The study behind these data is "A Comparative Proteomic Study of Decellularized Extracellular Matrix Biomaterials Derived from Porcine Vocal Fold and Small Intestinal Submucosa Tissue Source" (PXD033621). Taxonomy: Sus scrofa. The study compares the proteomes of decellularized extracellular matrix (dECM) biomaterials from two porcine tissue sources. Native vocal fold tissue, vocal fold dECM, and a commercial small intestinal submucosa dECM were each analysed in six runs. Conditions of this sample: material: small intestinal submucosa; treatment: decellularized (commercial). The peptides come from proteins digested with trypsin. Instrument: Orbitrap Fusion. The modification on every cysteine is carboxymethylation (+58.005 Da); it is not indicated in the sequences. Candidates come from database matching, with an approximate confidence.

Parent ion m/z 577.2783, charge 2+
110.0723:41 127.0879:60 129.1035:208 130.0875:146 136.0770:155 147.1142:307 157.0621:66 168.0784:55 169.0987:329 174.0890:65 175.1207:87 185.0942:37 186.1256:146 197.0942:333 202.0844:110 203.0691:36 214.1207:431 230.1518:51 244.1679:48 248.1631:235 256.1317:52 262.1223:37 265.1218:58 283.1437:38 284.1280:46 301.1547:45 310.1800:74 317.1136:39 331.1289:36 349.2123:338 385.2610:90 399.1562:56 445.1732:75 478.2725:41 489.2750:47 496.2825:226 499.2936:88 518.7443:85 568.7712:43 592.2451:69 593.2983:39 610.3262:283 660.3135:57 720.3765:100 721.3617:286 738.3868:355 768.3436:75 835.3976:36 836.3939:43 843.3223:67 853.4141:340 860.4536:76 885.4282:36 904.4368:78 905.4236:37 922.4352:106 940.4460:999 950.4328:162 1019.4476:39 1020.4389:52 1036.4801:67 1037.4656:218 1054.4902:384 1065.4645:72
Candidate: VNSDQNFTTK (99%)
Modified residues: none | Chemical formula: C48H76N14O19 | Calculated mass: 1152.5411 Da | Precursor error: +0.8 ppm | Bond coverage: 9 of 9 | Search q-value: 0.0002 | Stretches of unproven order: none
Peak labels: y1-H2O+ (129.10) | y1-NH3+ (130.09) | y1+ (147.11) | internal-NS-CO (174.09) | a2+ (186.13) | b2-NH3+ (197.09) | internal-NS (202.08) | internal-SD (203.07) | b2+ (214.12) | y2-H2O+ (230.15) | y2+ (248.16) | internal-NF (262.12) | b3-H2O+ (283.14) | b3-NH3+ (284.13) | b3+ (301.15) | internal-NSD (317.11) | internal-SDQ (331.13) | y3+ (349.21) | b4-NH3+ (399.16) | internal-NSDQ (445.17) | y4-H2O+ (478.27) | y4+ (496.28) | y9-H2O++ (518.74) | parent-NH3++ (568.77) | y5-NH3+ (593.30) | y5+ (610.33) | y6-H2O+ (720.38) | y6-NH3+ (721.36) | y6+ (738.39) | y7-H2O+ (835.40) | y7-NH3+ (836.39) | y7+ (853.41) | y8-H2O+ (922.44) | y8+ (940.45) | y9-H2O+ (1036.48) | y9-NH3+ (1037.47) | y9+ (1054.49)